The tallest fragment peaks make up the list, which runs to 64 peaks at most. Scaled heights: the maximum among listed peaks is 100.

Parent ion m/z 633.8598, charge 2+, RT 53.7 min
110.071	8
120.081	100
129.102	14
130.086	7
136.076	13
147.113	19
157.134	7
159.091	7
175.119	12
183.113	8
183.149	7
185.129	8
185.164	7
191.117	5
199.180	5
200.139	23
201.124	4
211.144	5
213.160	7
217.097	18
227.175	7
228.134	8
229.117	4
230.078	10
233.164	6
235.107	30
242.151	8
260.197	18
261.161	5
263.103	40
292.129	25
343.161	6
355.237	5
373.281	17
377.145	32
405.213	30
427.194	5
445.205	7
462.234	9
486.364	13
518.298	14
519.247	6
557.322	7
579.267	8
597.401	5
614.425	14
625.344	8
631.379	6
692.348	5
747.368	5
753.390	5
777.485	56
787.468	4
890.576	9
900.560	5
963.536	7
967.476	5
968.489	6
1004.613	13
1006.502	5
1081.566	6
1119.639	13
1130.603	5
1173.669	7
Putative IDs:
- FDNIYQIILK 99%
Monoisotopic mass: 1265.7020 Da
Error: +2.4 ppm
Matched intensity: 71%
Backbone bonds with an ion: 9 of 9
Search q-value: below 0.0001
Source protein: E3 ubiquitin/ISG15 ligase TRIM25 (TRIM25, A6QLA8)
Residues: 275-284
Precursor neutral mass: 1265.705 Da
Stretches of unproven order: none
Fragment annotation: 120.081 (F immonium), 129.102 (y1-18), 130.086 (y1-17), 136.076 (Y immonium), 147.113 (y1), 199.180 (int(II-28)), 200.139 (int(NI-28)), 227.175 (int(II)), 228.134 (int(NI)), 230.078 (int(DN)), 235.107 (a2), 242.151 (int(QI)), 260.197 (y2), 263.103 (b2), 292.129 (int(YQ)), 343.161 (int(DNI)), 355.237 (int(QII)), 373.281 (y3), 377.145 (b3), 405.213 (int(IYQ)), 486.364 (y4), 518.298 (int(IYQI)), 597.401 (y5-17), 614.425 (y5), 625.344 (precursor-17^2), 777.485 (y6), 890.576 (y7), 1004.613 (y8), 1119.639 (y9)

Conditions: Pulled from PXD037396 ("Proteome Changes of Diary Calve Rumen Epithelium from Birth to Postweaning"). Origin (species): Bos taurus. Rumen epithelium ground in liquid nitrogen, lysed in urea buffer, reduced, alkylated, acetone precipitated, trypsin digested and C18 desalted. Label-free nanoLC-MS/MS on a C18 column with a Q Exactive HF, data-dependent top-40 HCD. Conditions of this sample: strain: Holstein; material: rumen epithelium. Protease for the digest: trypsin. Recorded with HCD fragmentation (instrument: Q Exactive HF).